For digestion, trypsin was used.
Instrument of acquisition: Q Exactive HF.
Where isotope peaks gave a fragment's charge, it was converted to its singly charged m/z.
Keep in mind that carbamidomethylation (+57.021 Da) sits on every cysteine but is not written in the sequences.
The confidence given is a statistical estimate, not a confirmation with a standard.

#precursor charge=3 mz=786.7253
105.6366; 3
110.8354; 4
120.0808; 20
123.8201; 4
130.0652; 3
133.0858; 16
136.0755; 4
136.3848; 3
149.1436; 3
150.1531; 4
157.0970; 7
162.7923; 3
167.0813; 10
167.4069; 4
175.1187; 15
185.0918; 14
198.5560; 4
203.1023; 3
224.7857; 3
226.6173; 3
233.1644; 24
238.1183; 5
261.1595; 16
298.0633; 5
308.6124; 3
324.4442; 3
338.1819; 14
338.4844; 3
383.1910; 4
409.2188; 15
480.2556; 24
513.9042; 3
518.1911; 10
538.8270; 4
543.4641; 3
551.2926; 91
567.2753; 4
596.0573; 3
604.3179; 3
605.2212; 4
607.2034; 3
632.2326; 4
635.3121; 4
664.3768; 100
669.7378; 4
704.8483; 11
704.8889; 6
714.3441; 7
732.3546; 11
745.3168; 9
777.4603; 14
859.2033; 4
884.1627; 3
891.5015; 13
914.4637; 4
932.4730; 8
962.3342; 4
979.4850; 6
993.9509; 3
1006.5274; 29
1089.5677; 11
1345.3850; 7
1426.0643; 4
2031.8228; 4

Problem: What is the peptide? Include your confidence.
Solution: IFTTEGTLSPSAM[+15.9949]DNLIAAAYR
Certainty: 99%

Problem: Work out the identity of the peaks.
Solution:
- 120.0808: imm(F)
- 136.0755: imm(Y)
- 157.0970: internal SP-CO
- 167.0813: internal SP-H2O
- 175.1187: y(1)+
- 185.0918: internal SP
- 203.1023: internal TT
- 233.1644: a(2)+
- 261.1595: b(2)+
- 338.1819: y(2)+
- 409.2188: y(3)+
- 480.2556: y(4)+
- 518.1911: internal PSAM[+15.9949]D
- 551.2926: y(5)+
- 632.2326: internal PSAM[+15.9949]DN
- 664.3768: y(6)+
- 704.8483: y(13)++
- 732.3546: b(7)-H2O+
- 777.4603: y(7)+
- 891.5015: y(8)+
- 932.4730: b(9)-H2O+
- 1006.5274: y(9)+
- 1089.5677: y(10)-CH4SO+

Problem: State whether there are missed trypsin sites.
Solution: None present.